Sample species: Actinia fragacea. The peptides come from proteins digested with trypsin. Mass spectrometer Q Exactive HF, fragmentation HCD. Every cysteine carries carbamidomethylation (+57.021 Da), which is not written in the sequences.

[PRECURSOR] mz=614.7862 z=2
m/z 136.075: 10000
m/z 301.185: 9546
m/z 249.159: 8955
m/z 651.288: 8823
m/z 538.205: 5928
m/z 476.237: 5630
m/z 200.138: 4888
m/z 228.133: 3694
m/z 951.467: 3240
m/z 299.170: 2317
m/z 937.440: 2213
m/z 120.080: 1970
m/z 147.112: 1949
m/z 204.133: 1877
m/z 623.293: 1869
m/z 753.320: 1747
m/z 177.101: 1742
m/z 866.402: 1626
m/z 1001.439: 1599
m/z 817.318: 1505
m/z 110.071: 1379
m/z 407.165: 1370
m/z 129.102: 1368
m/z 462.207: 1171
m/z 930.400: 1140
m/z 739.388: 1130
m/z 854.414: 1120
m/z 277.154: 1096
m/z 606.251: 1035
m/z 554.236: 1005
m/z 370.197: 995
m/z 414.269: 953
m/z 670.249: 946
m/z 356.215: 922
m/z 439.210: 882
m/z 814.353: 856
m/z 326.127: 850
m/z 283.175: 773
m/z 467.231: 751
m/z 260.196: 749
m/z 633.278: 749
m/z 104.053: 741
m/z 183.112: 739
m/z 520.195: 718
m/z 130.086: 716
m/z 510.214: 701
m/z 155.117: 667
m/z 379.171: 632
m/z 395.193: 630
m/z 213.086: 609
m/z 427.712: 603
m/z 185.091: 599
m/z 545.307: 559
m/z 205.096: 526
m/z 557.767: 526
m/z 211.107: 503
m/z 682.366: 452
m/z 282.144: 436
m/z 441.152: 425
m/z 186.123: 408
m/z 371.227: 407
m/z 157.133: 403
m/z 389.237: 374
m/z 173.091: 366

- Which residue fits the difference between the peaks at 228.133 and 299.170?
  Peak-to-peak difference 71.037; matches alanine (A), residue mass 71.037.

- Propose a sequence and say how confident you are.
  NLALFCDTM[Oxidation]K
Conf.: 99%

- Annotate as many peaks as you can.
  147.112: y_1, 395.193: y_3, 670.249: y_5, 817.318: y_6, 930.400: y_7, 1001.439: y_8, 557.767: y_9^2, 228.133: b_2, 299.170: b_3, 129.102: y_1-H2O, 130.086: y_1-NH3, 606.251: y_5-CH4SO, 753.320: y_6-CH4SO, 866.402: y_7-CH4SO, 937.440: y_8-CH4SO, 211.107: b_2-NH3, 282.144: b_3-NH3, 200.138: a_2, 104.053: imm M, 120.080: imm F

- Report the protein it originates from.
  Failed axon connections homolog (LOC116292858, A0A6P8HM51, Actinia tenebrosa), residues 279 to 288.

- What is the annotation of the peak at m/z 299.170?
  The peak at m/z 299.170 belongs to b_3, i.e. the first 3 residues (NLA), charge 1+.

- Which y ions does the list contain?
  y1, y3, y5, y6, y7, y8 and y9.